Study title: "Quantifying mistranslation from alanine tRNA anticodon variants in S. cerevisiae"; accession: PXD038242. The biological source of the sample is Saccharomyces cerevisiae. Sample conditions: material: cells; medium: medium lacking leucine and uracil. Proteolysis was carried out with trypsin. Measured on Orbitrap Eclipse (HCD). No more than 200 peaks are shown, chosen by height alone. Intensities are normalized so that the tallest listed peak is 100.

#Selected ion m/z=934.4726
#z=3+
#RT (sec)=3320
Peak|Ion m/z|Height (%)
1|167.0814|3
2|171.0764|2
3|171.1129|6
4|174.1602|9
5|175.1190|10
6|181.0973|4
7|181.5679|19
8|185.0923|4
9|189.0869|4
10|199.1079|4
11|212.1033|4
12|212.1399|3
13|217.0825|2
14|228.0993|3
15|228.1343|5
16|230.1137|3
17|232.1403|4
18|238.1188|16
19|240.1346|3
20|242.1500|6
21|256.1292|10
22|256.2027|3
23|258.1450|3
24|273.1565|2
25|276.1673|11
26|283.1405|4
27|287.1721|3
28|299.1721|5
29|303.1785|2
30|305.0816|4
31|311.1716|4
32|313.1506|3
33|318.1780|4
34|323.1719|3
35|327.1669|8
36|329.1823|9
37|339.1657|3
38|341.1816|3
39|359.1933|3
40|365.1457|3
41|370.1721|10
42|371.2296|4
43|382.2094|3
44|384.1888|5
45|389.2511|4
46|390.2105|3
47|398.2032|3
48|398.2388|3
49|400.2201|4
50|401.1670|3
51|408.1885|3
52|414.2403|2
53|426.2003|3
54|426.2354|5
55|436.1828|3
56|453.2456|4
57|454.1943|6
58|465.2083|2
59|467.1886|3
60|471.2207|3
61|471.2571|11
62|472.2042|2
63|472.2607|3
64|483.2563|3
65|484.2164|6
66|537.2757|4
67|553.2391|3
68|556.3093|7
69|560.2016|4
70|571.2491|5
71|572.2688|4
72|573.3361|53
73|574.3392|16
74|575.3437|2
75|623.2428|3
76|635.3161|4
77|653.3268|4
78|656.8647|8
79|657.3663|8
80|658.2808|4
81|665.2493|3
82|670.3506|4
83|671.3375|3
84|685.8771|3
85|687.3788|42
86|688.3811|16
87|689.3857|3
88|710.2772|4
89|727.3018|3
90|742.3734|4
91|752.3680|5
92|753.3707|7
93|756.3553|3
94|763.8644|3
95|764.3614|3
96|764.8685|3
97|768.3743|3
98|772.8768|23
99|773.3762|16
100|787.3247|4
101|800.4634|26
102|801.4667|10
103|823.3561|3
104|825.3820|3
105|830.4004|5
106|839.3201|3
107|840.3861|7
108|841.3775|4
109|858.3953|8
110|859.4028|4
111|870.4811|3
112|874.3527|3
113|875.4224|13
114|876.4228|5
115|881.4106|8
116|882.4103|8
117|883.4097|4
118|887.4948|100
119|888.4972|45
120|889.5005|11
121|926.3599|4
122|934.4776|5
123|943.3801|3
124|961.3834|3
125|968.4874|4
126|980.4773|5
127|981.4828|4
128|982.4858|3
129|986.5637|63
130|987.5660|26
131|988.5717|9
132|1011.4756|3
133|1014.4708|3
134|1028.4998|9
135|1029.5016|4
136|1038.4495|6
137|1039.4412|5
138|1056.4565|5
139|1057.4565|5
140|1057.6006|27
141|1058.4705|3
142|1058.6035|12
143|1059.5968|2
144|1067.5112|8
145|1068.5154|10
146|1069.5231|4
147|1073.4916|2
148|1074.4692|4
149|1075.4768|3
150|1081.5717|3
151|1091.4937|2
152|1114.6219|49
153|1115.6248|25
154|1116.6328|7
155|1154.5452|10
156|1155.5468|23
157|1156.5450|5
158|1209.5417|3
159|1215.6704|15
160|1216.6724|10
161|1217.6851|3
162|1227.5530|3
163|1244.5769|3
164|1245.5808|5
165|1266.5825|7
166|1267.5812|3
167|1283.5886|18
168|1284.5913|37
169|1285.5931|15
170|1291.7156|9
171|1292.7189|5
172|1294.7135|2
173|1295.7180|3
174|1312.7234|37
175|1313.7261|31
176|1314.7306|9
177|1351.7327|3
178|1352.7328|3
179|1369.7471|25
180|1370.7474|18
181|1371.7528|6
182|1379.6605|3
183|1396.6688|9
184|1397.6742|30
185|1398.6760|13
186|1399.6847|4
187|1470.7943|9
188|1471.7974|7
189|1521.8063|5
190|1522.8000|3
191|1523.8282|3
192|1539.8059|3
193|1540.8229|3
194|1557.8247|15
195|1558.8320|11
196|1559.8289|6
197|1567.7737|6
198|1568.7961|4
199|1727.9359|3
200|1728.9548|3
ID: DTPSANNSSSIK(+42.01)STGPTGAVSLNPSITR (99%)
Mods: acetylation on K12
Formula: C115H193N35O46
Error: +4.3 ppm
Matched intensity: 60%
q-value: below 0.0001
Measured neutral mass: 2800.396 Da
Fragment annotation: 167.0814 internal-PS-H2O, 171.1129 internal-AV, 175.1190 y1, 181.0973 internal-TP-H2O, 185.0923 internal-PS, 189.0869 a2, 199.1079 internal-TP, 212.1033 internal-NP, 217.0825 b2, 228.1343 internal-LN, 230.1137 internal-TGA, 238.1188 internal-PSA-H2O, 240.1346 internal-K(+42.01)S-H2O, 256.1292 internal-PSA, 258.1450 internal-K(+42.01)S, 276.1673 y2, 287.1721 y5^2, 313.1506 internal-GPTG, 327.1669 internal-PTGA, 329.1823 internal-TGAV, 341.1816 internal-K(+42.01)ST-H2O, 359.1933 internal-K(+42.01)ST, 370.1721 internal-PSAN, 371.2296 internal-SIK(+42.01), 389.2511 y3, 401.1670 b4, 426.2354 internal-PTGAV, 454.1943 b5-H2O, 472.2042 b5, 484.2164 internal-PSANN, 556.3093 y5-NH3, 571.2491 internal-PSANNS, 573.3361 y5, 574.3392 y5 M+1, 575.3437 y5 M+2, 656.8647 y13^2, 657.3663 y13^2 M+1, 670.3506 y6-NH3, 687.3788 y6, 688.3811 y6 M+1, 689.3857 y6 M+2, 787.3247 b8, 800.4634 y7, 801.4667 y7 M+1, 874.3527 b9, 887.4948 y8, 888.4972 y8 M+1, 889.5005 y8 M+2, 943.3801 b10-H2O, 961.3834 b10, 986.5637 y9, 987.5660 y9 M+1, 988.5717 y9 M+2, 1056.4565 b11-H2O, 1057.4565 b11-H2O M+1, 1057.6006 y10, 1058.6035 y10 M+1, 1074.4692 b11, 1075.4768 b11 M+1, 1114.6219 y11, 1115.6248 y11 M+1, 1116.6328 y11 M+2, 1215.6704 y12, 1216.6724 y12 M+1, 1217.6851 y12 M+2, 1227.5530 b12-NH3, 1244.5769 b12, 1245.5808 b12 M+1, 1294.7135 y13-H2O, 1295.7180 y13-H2O M+1, 1312.7234 y13, 1313.7261 y13 M+1, 1314.7306 y13 M+2, 1351.7327 y14-H2O, 1352.7328 y14-H2O M+1, 1369.7471 y14, 1370.7474 y14 M+1, 1371.7528 y14 M+2, 1470.7943 y15, 1471.7974 y15 M+1, 1539.8059 y16-H2O, 1557.8247 y16, 1558.8320 y16 M+1, 1559.8289 y16 M+2, 1727.9359 y17